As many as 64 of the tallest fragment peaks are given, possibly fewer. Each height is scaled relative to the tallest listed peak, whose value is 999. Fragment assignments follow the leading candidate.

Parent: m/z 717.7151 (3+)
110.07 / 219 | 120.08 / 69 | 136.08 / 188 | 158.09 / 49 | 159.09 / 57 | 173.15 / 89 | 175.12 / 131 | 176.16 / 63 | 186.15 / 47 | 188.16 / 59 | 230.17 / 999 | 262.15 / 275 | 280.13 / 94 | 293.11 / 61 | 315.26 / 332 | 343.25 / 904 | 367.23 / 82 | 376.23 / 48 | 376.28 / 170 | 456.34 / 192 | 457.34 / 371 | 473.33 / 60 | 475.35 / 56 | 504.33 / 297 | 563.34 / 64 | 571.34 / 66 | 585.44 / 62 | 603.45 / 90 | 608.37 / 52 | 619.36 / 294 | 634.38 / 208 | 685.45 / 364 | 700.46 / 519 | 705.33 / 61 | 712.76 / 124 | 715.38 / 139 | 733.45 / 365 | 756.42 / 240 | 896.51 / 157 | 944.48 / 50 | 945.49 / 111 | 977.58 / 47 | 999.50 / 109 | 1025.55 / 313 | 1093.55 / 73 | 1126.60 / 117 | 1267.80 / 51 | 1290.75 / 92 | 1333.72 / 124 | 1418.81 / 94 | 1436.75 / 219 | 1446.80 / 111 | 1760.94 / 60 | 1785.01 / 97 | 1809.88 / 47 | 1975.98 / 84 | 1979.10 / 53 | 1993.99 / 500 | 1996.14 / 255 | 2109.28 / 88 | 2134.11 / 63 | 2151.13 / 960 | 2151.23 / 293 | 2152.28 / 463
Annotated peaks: 175.12 y1 +R, 262.15 y2 +S, 705.33 y5 +WQE, 1436.75 y9, 343.25 b1 +[TMT6plex]-L, 715.38 b4 +QED, 1333.72 b7 +C[Carbamidomethyl]K[TMT6plex]T, 1446.80 b8 +I, 1760.94 b10 +WQ, 158.09 y1-17, 315.26 a1, 1418.81 a8, 2151.13 p, 159.09 imm(W), 230.17 intact tag
Proposed sequence: [TMT6plex]-LQEDC[Carbamidomethyl]K[TMT6plex]TIWQESR
Assignment confidence: firm, 99%
Chemical formula: C87[13C]8H153N23[15N]2O29S
Calculated mass: 2150.1196 Da
Error: +1.8 ppm
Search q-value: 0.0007
Order not shown by the fragments: Q2-D4, C5-T7, W9-Q10

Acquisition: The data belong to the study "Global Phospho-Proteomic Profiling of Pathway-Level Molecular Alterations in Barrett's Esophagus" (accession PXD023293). Material from Homo sapiens was analysed. Experimental condition: material: esophageal biopsy; multiplexed: Barrett's esophagus, paired adjacent normal and non-Barrett's control biopsies. Protein cleavage by trypsin. Spectrometer: Q Exactive HF-X. Fragments with a clear isotope pattern were recalculated as singly charged ions.